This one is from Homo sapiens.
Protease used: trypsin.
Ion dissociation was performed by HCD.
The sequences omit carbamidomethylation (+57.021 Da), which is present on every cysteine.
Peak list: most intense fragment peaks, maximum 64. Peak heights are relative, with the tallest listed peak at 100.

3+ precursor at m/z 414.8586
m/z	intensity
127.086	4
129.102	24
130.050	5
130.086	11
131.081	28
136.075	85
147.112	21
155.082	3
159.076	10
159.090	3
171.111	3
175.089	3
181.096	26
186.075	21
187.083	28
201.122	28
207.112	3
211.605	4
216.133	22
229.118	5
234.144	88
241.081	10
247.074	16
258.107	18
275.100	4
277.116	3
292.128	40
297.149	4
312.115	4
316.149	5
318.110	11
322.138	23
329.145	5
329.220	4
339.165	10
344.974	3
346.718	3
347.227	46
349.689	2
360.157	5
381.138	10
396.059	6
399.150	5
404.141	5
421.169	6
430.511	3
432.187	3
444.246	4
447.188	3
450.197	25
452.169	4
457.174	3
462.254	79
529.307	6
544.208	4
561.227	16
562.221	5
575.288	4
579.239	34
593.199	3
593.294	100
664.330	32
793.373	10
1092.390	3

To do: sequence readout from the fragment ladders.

Given a precursor m/z of 414.8586 and a charge of 3+, the neutral mass equals 1241.554 Da.

y series, read from the C-terminus, starting from water plus a proton (19.018):
y1 147.112: +128.094 = K
y2 234.144: +87.032 = S
y3 347.227: +113.083 = L/I
y4 462.254: +115.027 = D
y5 593.294: +131.040 = M
y6 664.330: +71.036 = A
y7 793.373: +129.043 = E
Intact peptide (MH+) less the final y ion: 449.19 = an unread stretch

b series, N-terminal end first, starting from the mass of a proton (1.007):
b2 159.076: +158.069 = possibly A + S, or G + T
b3 322.138: +163.062 = Y
b4 450.197: +128.059 = Q
b5 579.239: +129.042 = E

So far the sequence reads [gap 158.069]YQEAMDLSK, with masses in place of the unread parts. Leu and Ile weigh the same, so both are written L.

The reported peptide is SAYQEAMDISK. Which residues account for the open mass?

SA accounts for the 158.069 gap (calc. 158.069).
Calculated mass 1241.560 Da; observed 1241.554 Da.

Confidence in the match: 99%
Peak identities: 147.112 [y1+ +K]; 234.144 [y2+ +S]; 347.227 [y3+ +I]; 462.254 [y4+ +D]; 593.294 [y5+ +M]; 297.149 [y5++]; 664.330 [y6+ +A]; 793.373 [y7+ +E]; 159.076 [b2+ +SA]; 322.138 [b3+ +Y]; 450.197 [b4+ +Q]; 579.239 [b5+ +E]; 129.102 [y1-H2O+]; 130.086 [y1-NH3+]; 216.133 [y2-H2O+]; 329.220 [y3-H2O+]; 444.246 [y4-H2O+]; 575.288 [y5-H2O+]; 432.187 [b4-H2O+]; 561.227 [b5-H2O+]; 131.081 [a2+]; 201.122 [internal-IS]; 229.118 [internal-DI]; 247.074 [internal-MD]; 258.107 [internal-QE]; 292.128 [internal-YQ]; 316.149 [internal-DIS]; 318.110 [internal-AMD]; 329.145 [internal-QEA]; 360.157 [internal-MDI]; 421.169 [internal-YQE]; 447.188 [internal-MDIS]; 136.075 [imm(Y)]